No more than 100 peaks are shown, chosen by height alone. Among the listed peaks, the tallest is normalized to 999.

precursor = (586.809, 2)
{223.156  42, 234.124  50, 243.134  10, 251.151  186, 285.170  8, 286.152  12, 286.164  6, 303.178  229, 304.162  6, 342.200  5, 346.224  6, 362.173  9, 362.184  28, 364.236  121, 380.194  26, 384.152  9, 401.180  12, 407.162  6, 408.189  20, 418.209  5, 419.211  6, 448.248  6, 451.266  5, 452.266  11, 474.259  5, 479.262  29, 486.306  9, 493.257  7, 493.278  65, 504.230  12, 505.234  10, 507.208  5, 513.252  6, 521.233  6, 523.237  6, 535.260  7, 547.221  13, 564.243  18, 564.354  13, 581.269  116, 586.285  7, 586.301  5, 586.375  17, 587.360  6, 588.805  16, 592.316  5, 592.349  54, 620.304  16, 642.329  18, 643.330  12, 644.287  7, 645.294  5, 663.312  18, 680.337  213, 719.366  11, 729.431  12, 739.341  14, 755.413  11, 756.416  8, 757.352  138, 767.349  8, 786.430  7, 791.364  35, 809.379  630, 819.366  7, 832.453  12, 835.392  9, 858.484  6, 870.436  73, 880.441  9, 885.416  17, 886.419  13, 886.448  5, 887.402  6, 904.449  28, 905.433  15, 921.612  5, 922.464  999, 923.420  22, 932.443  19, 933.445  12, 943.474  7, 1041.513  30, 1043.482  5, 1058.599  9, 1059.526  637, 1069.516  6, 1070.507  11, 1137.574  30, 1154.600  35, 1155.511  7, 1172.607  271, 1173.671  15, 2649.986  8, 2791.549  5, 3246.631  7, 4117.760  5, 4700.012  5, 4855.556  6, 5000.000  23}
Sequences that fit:
* IHLEVYDQR	99%
Mods: none | Chemical formula: C52H81N15O16 | Share of listed intensity explained: 82% | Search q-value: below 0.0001 | Residues whose order the peaks leave open: Q8-R9
Interpreted peaks: 223.156 is a(2), 243.134 is int LE, 251.151 is b(2), 286.152 is y(2)-NH3, 303.178 is y(2), 346.224 is b(3)-H2O, 362.184 is int HLE-H2O, 364.236 is b(3), 380.194 is int HLE, 401.180 is y(3)-NH3, 418.209 is y(3), 479.262 is int HLEV, 493.278 is b(4), 507.208 is int EVYD, 564.243 is y(4)-NH3, 564.354 is a(5), 581.269 is y(4), 592.349 is b(5), 663.312 is y(5)-NH3, 680.337 is y(5), 755.413 is b(6), 756.416 is b(6) M+1, 791.364 is y(6)-H2O, 809.379 is y(6), 870.436 is b(7), 904.449 is y(7)-H2O, 905.433 is y(7)-NH3, 922.464 is y(7), 1041.513 is y(8)-H2O, 1059.526 is y(8), 1172.607 is p

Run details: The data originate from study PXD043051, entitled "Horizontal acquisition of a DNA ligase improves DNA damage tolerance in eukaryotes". Species: Adineta vaga. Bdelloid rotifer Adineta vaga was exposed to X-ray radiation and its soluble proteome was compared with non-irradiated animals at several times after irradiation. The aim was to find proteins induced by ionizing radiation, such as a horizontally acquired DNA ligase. Recorded for this sample: material: whole animal soluble protein extract. Proteins were proteolysed with trypsin. The experiment used timsTOF Pro as its mass spectrometer.